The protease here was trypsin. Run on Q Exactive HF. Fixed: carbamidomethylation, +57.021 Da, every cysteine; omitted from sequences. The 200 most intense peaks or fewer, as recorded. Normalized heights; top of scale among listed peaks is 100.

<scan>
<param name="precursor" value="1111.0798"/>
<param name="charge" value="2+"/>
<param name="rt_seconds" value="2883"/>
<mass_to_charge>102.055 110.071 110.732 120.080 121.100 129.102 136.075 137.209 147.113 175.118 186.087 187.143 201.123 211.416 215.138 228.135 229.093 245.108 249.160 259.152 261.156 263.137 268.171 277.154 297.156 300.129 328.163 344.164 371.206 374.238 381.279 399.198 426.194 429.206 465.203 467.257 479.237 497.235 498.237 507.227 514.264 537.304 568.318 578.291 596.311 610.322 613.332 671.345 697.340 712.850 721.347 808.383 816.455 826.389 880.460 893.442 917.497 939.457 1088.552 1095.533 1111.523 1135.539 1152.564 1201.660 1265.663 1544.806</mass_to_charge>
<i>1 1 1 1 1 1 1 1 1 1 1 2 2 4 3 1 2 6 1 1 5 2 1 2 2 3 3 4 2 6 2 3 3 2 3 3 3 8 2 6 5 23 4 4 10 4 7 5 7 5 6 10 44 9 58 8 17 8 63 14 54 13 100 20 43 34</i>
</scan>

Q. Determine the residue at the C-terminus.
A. K = lysine.

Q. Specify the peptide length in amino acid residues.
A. 20 residues.

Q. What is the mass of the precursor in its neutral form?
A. Evaluating 2 × (m/z − 1.00728) gives 2220.145 Da.

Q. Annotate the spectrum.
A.
147.113: y1 +K
261.156: y2 +N
374.238: y3 +L
537.304: y4 +Y
880.460: y7 +PM(ox)V
1095.533: y9 +NT
1152.564: y10 +G
1265.663: y11 +I
215.138: b2 +TI
514.264: b5 +ANN
613.332: b6 +V
129.102: y1-H2O
1135.539: y10-NH3
1201.660: y11-CH4SO
497.235: b5-NH3
596.311: b6-NH3
697.340: b7-NH3
826.389: b8-NH3
187.143: a2
186.087: int AN
201.123: int VT
228.135: int LN
229.093: int NN
249.160: int YL-CO
263.137: int VY
277.154: int YL
300.129: int ANN
328.163: int NNV
344.164: int PM(ox)V
399.198: int ANNV
429.206: int NNVT
507.227: int PM(ox)VY
102.055: immonium E
136.075: immonium Y
498.237: b5-NH3 13C

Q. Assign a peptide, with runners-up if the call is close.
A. TIANNVTELIGNTPM(ox)VYLNK (prob. 98%)

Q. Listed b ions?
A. b2, b5 and b6.

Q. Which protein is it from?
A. Cysteine synthase (A6XGU9, Polytomella parva), residues 15 to 34.

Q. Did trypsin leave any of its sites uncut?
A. No.